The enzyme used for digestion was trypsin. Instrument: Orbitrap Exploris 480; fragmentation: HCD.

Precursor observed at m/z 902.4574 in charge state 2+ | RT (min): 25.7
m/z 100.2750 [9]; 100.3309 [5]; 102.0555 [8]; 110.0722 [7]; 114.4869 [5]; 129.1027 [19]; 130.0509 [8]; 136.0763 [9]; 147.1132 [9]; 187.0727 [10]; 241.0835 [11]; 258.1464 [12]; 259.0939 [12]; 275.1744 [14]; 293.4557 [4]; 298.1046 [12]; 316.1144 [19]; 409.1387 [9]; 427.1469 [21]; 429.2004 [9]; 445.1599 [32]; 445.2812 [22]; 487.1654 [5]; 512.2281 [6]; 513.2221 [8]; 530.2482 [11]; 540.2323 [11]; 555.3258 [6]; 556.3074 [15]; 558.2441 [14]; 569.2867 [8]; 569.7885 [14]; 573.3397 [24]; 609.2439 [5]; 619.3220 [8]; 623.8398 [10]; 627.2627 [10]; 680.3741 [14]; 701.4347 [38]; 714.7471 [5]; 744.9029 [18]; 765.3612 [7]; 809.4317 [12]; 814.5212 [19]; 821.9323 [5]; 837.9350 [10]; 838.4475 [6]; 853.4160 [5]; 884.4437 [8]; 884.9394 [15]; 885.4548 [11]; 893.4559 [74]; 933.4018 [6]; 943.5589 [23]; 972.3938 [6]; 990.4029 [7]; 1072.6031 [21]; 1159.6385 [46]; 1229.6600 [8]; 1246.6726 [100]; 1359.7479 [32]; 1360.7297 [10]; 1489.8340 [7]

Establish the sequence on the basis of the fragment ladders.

Taking the precursor at m/z 902.4574 with its charge of 2+, we get a neutral mass of 1802.900 Da.

y series, reading in from the C-terminus, initial value water plus a proton (19.018):
y1 147.1132: +128.0954 = K
y2 275.1744: +128.0612 = Q
y4 445.2812: +170.1068 = a gap consistent with A + V, or G + L/I
y5 573.3397: +128.0585 = Q
y6 701.4347: +128.0950 = K
y7 814.5212: +113.0865 = L/I
y8 943.5589: +129.0377 = E
y9 1072.6031: +129.0442 = E
y10 1159.6385: +87.0354 = S
y11 1246.6726: +87.0341 = S
y12 1359.7479: +113.0753 = L/I
From the last y ion to the whole peptide (MH+): 444.16 = a stretch of undetermined residues

For the b series, read from the N-terminus and start from a proton (1.007):
b ion 187.0727: +186.0654 = a gap consistent with W, or A + D, or E + G
b ion 316.1144: +129.0417 = E
b ion 445.1599: +129.0455 = E
b ion 558.2441: +113.0842 = L/I
b ion 990.4029: +432.1588 = a stretch of undetermined residues

Sequence with mass gaps: <gap 186.0654>EELSSEELKQ<gap 170.1068>QK. L = Leu or Ile.

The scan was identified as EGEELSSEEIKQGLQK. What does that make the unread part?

186.0654: EG, 186.064 by calculation
170.1068: GL, 170.106 by calculation
Calculated mass 1802.890 Da; observed 1802.900 Da.

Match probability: 99%
Peaks accounted for:
- 1246.6726: y(11)
- 893.4559: parent-H2O++
- 1159.6385: y(10)
- 701.4347: y(6)
- 1359.7479: y(12)
- 445.1599: b(4)
- 573.3397: y(5)
- 943.5589: y(8)
- 445.2812: y(4)
- 427.1469: b(4)-H2O
- 1072.6031: y(9)
- 316.1144: b(3)
- 129.1027: y(1)-H2O
- 814.5212: y(7)
- 744.9029: y(13)++
- 556.3074: y(5)-NH3
- 680.3741: y(12)++
- 558.2441: b(5)
- 275.1744: y(2)
- 298.1046: b(3)-H2O
- 258.1464: y(2)-NH3
- 809.4317: y(14)++
- 259.0939: internal EE
- 241.0835: internal EE-H2O
- 540.2323: b(5)-H2O
- 530.2482: a(5)
- 837.9350: y(15)++
- 627.2627: b(6)-H2O
- 187.0727: b(2)
- 623.8398: y(11)++
- 147.1132: y(1)
- 429.2004: internal GEEL
- 1229.6600: y(11)-NH3
- 102.0555: a(1)
- 990.4029: b(9)
- 972.3938: b(9)-H2O